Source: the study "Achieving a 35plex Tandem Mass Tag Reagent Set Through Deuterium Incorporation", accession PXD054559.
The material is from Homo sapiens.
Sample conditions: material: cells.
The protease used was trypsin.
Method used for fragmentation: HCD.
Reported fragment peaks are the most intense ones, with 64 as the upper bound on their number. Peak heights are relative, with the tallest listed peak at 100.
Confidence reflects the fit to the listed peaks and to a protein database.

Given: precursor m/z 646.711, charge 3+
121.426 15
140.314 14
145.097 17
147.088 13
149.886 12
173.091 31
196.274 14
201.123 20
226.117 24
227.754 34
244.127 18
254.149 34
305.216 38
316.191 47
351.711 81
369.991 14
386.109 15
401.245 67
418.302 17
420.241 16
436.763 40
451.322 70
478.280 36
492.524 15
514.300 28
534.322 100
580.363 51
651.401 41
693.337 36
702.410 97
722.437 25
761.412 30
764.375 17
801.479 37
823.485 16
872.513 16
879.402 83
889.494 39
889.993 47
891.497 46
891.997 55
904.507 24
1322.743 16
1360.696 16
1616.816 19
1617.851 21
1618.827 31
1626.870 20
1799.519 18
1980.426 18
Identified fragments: 451.322: y1, 580.363: y2, 651.401: y3, 722.437: y4, 823.485: y5, 534.322: b2, 702.410: b4, 801.479: b5, 872.513: b6, 226.117: internal ATA-H2O, 244.127: internal ATA, 305.216: whole tag
Plausible peptides:
- [TMTpro]-TQPAVATAATAAEK[TMTpro] (confidence 0.99)
Mods: a TMTpro tag on the N-terminus and a TMTpro tag on K14; Elemental formula: C72[13C]14H146N18[15N]4O27; Cleavages seen: 9 of 13; Observed mass: 1937.111 Da